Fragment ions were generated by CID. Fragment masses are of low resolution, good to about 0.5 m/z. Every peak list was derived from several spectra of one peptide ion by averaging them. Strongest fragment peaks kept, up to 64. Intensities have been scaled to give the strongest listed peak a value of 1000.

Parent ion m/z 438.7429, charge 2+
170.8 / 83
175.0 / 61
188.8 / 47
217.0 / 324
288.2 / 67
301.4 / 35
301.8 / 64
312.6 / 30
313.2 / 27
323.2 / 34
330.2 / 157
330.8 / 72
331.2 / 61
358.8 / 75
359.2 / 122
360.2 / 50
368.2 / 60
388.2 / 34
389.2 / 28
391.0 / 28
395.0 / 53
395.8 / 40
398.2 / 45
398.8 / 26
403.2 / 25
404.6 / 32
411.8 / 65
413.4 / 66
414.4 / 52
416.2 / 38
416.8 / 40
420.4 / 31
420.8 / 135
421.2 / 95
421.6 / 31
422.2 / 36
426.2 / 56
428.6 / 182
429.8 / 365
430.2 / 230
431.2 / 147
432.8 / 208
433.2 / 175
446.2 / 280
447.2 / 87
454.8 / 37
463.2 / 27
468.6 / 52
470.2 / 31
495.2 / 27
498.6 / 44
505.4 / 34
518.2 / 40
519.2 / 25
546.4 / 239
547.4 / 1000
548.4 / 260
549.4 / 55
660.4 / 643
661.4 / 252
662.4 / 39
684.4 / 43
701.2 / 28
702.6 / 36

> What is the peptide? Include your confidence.
TDITSALR (0.99)

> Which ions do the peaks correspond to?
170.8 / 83 ?
175.0 / 61 ?
188.8 / 47 ?
217.0 / 324 b2
288.2 / 67 y2
301.4 / 35 ?
301.8 / 64 ?
312.6 / 30 ?
313.2 / 27 ?
323.2 / 34 ?
330.2 / 157 b3
330.8 / 72 ?
331.2 / 61 ?
358.8 / 75 ?
359.2 / 122 y3
360.2 / 50 ?
368.2 / 60 ?
388.2 / 34 ?
389.2 / 28 ?
391.0 / 28 ?
395.0 / 53 ?
395.8 / 40 ?
398.2 / 45 ?
398.8 / 26 ?
403.2 / 25 ?
404.6 / 32 ?
411.8 / 65 ?
413.4 / 66 ?
414.4 / 52 ?
416.2 / 38 ?
416.8 / 40 ?
420.4 / 31 ?
420.8 / 135 ?
421.2 / 95 ?
421.6 / 31 ?
422.2 / 36 ?
426.2 / 56 ?
428.6 / 182 ?
429.8 / 365 precursor-H2O^2+
430.2 / 230 ?
431.2 / 147 ?
432.8 / 208 ?
433.2 / 175 ?
446.2 / 280 y4
447.2 / 87 y4 M+1
454.8 / 37 ?
463.2 / 27 ?
468.6 / 52 ?
470.2 / 31 ?
495.2 / 27 ?
498.6 / 44 ?
505.4 / 34 ?
518.2 / 40 b5
519.2 / 25 ?
546.4 / 239 ?
547.4 / 1000 y5
548.4 / 260 y5 M+1
549.4 / 55 ?
660.4 / 643 y6
661.4 / 252 y6 M+1
662.4 / 39 ?
684.4 / 43 b7-H2O
701.2 / 28 ?
702.6 / 36 ?

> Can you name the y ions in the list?
y2, y3, y4, y5 and y6.

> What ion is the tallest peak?
The annotation at m/z 547.4 is y5, which stands for the last 5 residues (TSALR), charge 1+.

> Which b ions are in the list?
b2, b3 and b5.